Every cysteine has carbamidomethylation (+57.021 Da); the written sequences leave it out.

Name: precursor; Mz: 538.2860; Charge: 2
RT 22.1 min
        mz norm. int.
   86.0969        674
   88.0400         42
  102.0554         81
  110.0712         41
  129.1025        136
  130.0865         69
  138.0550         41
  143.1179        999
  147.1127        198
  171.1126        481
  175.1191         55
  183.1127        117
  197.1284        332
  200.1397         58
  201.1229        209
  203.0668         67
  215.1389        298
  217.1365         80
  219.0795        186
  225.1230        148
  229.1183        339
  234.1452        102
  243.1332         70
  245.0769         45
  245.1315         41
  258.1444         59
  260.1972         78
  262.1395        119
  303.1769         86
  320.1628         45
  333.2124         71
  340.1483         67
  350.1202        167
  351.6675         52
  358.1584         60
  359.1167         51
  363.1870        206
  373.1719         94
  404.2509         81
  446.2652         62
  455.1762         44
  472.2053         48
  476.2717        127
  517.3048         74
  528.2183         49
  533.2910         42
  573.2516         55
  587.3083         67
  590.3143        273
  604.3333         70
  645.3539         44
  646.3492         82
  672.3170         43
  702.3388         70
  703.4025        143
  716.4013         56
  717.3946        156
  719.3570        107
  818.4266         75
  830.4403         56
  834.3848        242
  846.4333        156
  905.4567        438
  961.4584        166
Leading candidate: AVSDIGEAVSK
Est. probability: 99%
Monoisotopic mass: 1074.5557 Da
Matched intensity: 53%
Bonds covered: 9 of 10
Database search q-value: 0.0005
Protein match: Titin (PSYICH_LOCUS13790, A0A9P0D7V0)
Location: 2756-2766
Organism: Psylliodes chrysocephalus
Marked peaks:
m/z 86.0969: immonium L/I
m/z 88.0400: immonium D
m/z 102.0554: immonium E
m/z 129.1025: y1-H2O
m/z 130.0865: y1-NH3
m/z 143.1179: a2
m/z 147.1127: y1
m/z 171.1126: b2
m/z 201.1229: int. DI-CO
m/z 203.0668: int. SD
m/z 229.1183: int. DI
m/z 234.1452: y2
m/z 258.1444: b3
m/z 333.2124: y3
m/z 373.1719: b4
m/z 404.2509: y4
m/z 533.2910: y5
m/z 590.3143: y6
m/z 672.3170: b7
m/z 703.4025: y7
m/z 818.4266: y8
m/z 905.4567: y9

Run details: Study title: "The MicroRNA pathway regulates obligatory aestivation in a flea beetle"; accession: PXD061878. Biological source: Psylliodes chrysocephalus. Sample details: material: whole body, adult females (pool of 4). Proteins were cut into peptides with trypsin. MS/MS on Q Exactive, fragmentation by HCD.